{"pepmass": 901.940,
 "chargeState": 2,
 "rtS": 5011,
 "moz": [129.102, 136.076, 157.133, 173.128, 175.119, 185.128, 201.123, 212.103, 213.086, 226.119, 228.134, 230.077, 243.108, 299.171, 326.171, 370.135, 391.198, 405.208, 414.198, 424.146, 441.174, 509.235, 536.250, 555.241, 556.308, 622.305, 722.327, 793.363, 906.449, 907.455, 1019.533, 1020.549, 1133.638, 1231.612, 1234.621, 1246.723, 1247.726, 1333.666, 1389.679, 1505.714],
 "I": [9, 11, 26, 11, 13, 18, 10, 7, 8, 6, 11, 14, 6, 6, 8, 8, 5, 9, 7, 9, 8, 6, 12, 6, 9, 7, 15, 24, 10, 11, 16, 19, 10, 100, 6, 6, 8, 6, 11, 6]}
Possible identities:
1) ALNDGTPDLLAWMTER (99%)
Elemental formula: C78H123N21O26S
Calculated mass: 1801.8669 Da
Cleavages seen: 11 of 15
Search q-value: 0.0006
Order not fixed by the main ion series: A1-L2, G5-T6, P7-D8, T14-E15
Labelled peaks: y10 = 1231.612, a2 = 157.133, y6 = 793.363, b2 = 185.128, y8 = 1019.533, y5 = 722.327, internal-ND = 230.077, y1 = 175.119, y4 = 536.250, y12 = 1389.679, y7 iso1 = 907.455, internal-LN = 228.134, y7 = 906.449, y3 = 405.208, internal-PDL = 326.171, internal-PD = 213.086, b4 = 414.198, b3 = 299.171, b6-NH3 = 555.241

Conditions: The digest was prepared with trypsin. Analysis was carried out on Q Exactive HF.